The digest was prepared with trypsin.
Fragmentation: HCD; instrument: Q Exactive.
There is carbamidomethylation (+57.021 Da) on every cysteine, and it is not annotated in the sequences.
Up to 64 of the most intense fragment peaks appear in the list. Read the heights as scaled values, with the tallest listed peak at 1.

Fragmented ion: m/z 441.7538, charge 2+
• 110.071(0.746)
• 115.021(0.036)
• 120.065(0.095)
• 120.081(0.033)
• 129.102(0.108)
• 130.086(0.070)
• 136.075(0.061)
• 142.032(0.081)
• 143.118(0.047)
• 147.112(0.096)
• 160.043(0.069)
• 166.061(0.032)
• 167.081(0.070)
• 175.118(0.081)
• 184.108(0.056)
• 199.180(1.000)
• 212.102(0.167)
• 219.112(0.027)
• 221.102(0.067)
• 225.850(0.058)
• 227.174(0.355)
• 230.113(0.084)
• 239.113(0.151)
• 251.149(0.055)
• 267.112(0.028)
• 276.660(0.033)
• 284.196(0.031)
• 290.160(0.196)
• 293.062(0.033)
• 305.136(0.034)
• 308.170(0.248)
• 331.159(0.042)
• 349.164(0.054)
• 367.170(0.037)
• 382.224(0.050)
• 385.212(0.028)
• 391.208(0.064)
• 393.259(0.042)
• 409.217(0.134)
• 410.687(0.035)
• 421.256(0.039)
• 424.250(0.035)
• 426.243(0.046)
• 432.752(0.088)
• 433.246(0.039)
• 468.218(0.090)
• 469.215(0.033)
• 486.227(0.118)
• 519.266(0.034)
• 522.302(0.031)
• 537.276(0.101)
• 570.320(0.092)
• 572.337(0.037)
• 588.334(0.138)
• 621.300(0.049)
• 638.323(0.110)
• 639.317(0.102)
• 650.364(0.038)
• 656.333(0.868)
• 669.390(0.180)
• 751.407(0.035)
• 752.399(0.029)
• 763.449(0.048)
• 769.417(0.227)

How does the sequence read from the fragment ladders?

Precursor m/z 441.7538 at 2+ works out to 881.493 Da neutral mass.

y ladder, read from the C-terminal end, beginning with water plus a proton (19.018):
y1 120.065: +101.047 = T
y ion 486.227: +366.162 = an unresolved gap
y ion 656.333: +170.106 = a gap (could be A + V, or G + L/I, in either order)
y ion 769.417: +113.084 = L/I
MH+ minus the last y ion: 113.08 = L/I

b ladder as read from the N-terminus, with a proton (1.007) as the base:
b2 227.174: +226.167 = possibly L/I + L/I
b3 284.196: +57.022 = G
b ion 763.449: +479.253 = an unresolved gap
Last b -> MH+ - H2O (whole peptide): 101.04 = T

Joining the ladders at b 284.196 and y 486.227: 113.08 = L/I

Reading, N- to C-terminus: LLGL(366.162 Da)T (unresolved stretches are given as masses). L is written for L/I.

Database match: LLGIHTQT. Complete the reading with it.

366.162 = HTQ (calculated 366.165)
The peptide's calculated mass is 881.497 Da.

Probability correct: 0.95
Peak labels: 120.065 y1; 486.227 y4; 656.333 y6; 769.417 y7; 385.212 y7^2; 227.174 b2; 284.196 b3; 763.449 b7; 382.224 b7^2; 230.113 y2-H2O; 331.159 y3-H2O; 468.218 y4-H2O; 638.323 y6-H2O; 751.407 y7-H2O; 199.180 a2; 432.752 prec-H2O^2; 221.102 int(HT-H2O); 239.113 int(HT); 251.149 int(IH); 308.170 int(GIH); 367.170 int(HTQ); 409.217 int(GIHT); 421.256 int(LGIH); 110.071 Imm-H